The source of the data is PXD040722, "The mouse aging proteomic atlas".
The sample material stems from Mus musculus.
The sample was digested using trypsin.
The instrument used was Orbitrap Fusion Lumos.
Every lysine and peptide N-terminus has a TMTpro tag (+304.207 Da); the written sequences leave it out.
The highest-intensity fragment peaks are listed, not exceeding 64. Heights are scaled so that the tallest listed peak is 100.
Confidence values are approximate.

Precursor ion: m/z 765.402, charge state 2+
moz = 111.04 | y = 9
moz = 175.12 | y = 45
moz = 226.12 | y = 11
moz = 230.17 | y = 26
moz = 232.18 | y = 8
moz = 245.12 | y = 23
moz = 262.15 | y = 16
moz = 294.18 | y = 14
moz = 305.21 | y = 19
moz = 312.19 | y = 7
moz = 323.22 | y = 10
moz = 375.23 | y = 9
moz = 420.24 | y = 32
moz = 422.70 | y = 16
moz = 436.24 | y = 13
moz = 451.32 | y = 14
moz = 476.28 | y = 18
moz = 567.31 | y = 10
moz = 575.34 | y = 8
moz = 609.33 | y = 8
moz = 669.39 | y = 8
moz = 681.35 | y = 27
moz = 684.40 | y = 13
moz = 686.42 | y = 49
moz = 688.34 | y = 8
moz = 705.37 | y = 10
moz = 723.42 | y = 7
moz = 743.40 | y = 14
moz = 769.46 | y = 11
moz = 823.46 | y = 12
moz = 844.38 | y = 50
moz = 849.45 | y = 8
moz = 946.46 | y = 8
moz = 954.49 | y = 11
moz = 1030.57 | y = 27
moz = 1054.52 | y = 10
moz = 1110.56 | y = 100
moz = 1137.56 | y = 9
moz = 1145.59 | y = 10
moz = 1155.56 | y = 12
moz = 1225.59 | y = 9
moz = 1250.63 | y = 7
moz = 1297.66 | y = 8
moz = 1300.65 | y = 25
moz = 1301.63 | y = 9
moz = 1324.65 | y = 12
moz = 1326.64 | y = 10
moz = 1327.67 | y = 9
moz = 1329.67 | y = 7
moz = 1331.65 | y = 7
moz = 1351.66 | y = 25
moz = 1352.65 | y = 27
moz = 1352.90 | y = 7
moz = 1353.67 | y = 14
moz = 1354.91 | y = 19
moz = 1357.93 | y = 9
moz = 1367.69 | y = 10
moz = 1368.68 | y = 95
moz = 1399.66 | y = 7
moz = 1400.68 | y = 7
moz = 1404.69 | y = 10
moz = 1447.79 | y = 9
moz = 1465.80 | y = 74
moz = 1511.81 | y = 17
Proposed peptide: DFNM[Dioxidation]PLTISR (confidence 0.90)
Mods: dioxidation on M4 | Elemental formula: C60[13C]7H109N15[15N]2O21S | Calculated mass: 1528.7880 Da | Protein: LIM domain-binding protein 3 (Ldb3, Q9JKS4) | Location: 22-31 | Protein's organism: Mus musculus
Explained peaks:
moz = 111.04 | y = 9 | assignment = none
moz = 175.12 | y = 45 | assignment = y1
moz = 226.12 | y = 11 | assignment = none
moz = 230.17 | y = 26 | assignment = none
moz = 232.18 | y = 8 | assignment = none
moz = 245.12 | y = 23 | assignment = y2-NH3
moz = 262.15 | y = 16 | assignment = y2
moz = 294.18 | y = 14 | assignment = int PLT-H2O
moz = 305.21 | y = 19 | assignment = cleaved tag
moz = 312.19 | y = 7 | assignment = int PLT
moz = 323.22 | y = 10 | assignment = none
moz = 375.23 | y = 9 | assignment = y3
moz = 420.24 | y = 32 | assignment = b1
moz = 422.70 | y = 16 | assignment = none
moz = 436.24 | y = 13 | assignment = none
moz = 451.32 | y = 14 | assignment = none
moz = 476.28 | y = 18 | assignment = y4
moz = 567.31 | y = 10 | assignment = b2
moz = 575.34 | y = 8 | assignment = none
moz = 609.33 | y = 8 | assignment = none
moz = 669.39 | y = 8 | assignment = y6-NH3
moz = 681.35 | y = 27 | assignment = b3
moz = 684.40 | y = 13 | assignment = none
moz = 686.42 | y = 49 | assignment = y6
moz = 688.34 | y = 8 | assignment = none
moz = 705.37 | y = 10 | assignment = none
moz = 723.42 | y = 7 | assignment = none
moz = 743.40 | y = 14 | assignment = none
moz = 769.46 | y = 11 | assignment = none
moz = 823.46 | y = 12 | assignment = none
moz = 844.38 | y = 50 | assignment = b4
moz = 849.45 | y = 8 | assignment = y7
moz = 946.46 | y = 8 | assignment = y8-NH3
moz = 954.49 | y = 11 | assignment = none
moz = 1030.57 | y = 27 | assignment = none
moz = 1054.52 | y = 10 | assignment = b6
moz = 1110.56 | y = 100 | assignment = y9
moz = 1137.56 | y = 9 | assignment = b7-H2O
moz = 1145.59 | y = 10 | assignment = none
moz = 1155.56 | y = 12 | assignment = b7
moz = 1225.59 | y = 9 | assignment = none
moz = 1250.63 | y = 7 | assignment = b8-H2O
moz = 1297.66 | y = 8 | assignment = none
moz = 1300.65 | y = 25 | assignment = none
moz = 1301.63 | y = 9 | assignment = none
moz = 1324.65 | y = 12 | assignment = none
moz = 1326.64 | y = 10 | assignment = none
moz = 1327.67 | y = 9 | assignment = none
moz = 1329.67 | y = 7 | assignment = none
moz = 1331.65 | y = 7 | assignment = none
moz = 1351.66 | y = 25 | assignment = none
moz = 1352.65 | y = 27 | assignment = none
moz = 1352.90 | y = 7 | assignment = none
moz = 1353.67 | y = 14 | assignment = none
moz = 1354.91 | y = 19 | assignment = none
moz = 1357.93 | y = 9 | assignment = none
moz = 1367.69 | y = 10 | assignment = none
moz = 1368.68 | y = 95 | assignment = none
moz = 1399.66 | y = 7 | assignment = none
moz = 1400.68 | y = 7 | assignment = none
moz = 1404.69 | y = 10 | assignment = none
moz = 1447.79 | y = 9 | assignment = none
moz = 1465.80 | y = 74 | assignment = none
moz = 1511.81 | y = 17 | assignment = none